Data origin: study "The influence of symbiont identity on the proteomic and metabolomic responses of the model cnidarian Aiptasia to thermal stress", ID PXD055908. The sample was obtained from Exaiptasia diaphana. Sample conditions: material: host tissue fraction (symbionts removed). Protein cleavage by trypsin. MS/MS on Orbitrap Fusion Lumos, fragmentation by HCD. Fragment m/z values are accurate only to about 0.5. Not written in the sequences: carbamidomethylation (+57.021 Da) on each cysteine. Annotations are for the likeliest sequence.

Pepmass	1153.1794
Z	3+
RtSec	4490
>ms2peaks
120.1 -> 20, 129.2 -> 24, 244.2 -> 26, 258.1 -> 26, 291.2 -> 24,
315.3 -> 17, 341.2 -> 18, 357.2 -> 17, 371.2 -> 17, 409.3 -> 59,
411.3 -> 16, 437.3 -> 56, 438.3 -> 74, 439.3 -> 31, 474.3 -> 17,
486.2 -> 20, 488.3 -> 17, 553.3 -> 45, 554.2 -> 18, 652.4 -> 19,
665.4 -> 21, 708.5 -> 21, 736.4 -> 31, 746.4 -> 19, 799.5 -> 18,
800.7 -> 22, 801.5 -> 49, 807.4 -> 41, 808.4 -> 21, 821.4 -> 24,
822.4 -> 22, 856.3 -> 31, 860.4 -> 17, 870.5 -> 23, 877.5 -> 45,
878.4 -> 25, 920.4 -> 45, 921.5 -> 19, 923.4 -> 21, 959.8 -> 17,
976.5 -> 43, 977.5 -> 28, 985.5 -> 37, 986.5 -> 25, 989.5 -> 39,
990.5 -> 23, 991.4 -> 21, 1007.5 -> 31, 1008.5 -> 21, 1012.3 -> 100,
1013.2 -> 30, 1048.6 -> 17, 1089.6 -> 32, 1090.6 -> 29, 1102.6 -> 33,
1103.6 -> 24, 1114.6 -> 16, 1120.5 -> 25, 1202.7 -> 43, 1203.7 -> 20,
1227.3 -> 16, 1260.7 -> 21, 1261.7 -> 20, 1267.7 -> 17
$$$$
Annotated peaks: {"immonium F": 120.1, "y1-18": 129.2, "y3": 291.2, "a4": 409.3, "b4": 437.3, "y4": 438.3, "y5": 553.3, "y5 iso1": 554.2, "y6": 652.4, "b6": 665.4, "b7": 736.4, "y7": 799.5, "b8 or b15^2+": 807.4, "y8": 870.5, "b9": 920.4, "b9 iso1": 921.5, "y16^2+": 923.4, "y9": 985.5, "y9 iso1": 986.5, "b10-18": 989.5, "b10": 1007.5, "b10 iso1": 1008.5, "b11-18": 1102.6, "b11": 1120.5, "y11": 1260.7, "y11 iso1": 1261.7, "b12": 1267.7}
Sequence: [Gln->pyro-Glu]-QTSHPMAAISIFCEGDEPQDFKDAFVDFGSK
ID confidence: near certain, 99%
Modified residues: cyclisation to pyroglutamate on the N-terminus; Molecular formula: C153H221N37O51S2; Theoretical neutral mass: 3456.5279 Da; Share of listed intensity explained: 46%; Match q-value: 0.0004; Species: Exaiptasia diaphana; Measured neutral mass: 3456.516 Da; Order not shown by the fragments: Q1-H4, P5-M6, A8-I9, C13-G15, D16-D20, F21-K22, G29-K31